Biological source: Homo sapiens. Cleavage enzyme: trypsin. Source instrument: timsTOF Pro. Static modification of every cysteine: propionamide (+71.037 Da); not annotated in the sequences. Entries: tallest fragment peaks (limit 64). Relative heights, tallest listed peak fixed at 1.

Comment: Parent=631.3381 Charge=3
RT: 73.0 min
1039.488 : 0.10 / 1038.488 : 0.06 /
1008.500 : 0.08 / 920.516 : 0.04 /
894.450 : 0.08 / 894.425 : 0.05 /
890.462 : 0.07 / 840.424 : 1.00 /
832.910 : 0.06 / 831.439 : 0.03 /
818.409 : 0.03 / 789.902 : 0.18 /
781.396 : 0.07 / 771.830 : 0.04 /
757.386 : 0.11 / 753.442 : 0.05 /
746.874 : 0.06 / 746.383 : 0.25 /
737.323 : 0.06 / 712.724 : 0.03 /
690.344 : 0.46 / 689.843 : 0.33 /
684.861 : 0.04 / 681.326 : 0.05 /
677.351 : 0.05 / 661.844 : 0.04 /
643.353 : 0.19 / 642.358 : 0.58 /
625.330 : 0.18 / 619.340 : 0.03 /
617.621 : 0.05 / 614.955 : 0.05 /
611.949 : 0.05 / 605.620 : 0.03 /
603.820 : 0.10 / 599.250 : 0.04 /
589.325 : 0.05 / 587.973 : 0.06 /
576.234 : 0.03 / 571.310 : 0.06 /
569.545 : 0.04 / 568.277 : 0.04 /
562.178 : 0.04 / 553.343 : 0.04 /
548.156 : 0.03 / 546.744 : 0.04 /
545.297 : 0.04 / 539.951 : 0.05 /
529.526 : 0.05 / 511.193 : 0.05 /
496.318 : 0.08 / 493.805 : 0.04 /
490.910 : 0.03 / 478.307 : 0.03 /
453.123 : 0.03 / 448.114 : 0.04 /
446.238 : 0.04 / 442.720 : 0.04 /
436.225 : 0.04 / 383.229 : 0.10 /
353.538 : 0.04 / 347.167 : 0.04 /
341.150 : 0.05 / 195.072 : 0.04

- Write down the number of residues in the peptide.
  18 residues long.

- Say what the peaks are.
  347.167 y3+
446.238 y4+
642.358 y6+
757.386 y7+
894.450 y8+
1008.500 y9+
603.820 y11++
689.843 y13++
746.383 y14++
789.902 y15++
840.424 y16++
681.326 y13-NH3++
781.396 y15-NH3++
383.229 b4-H2O+
496.318 b5-H2O+
553.343 b6-H2O+
625.330 prec-H2O+++
690.344 y13++ isotope

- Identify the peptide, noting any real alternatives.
  LVTSIGDVVNHDPVVGDR
Chance of being right: 99%

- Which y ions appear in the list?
  y3, y4, y6, y7, y8, y9, y11, y13, y14, y15 and y16.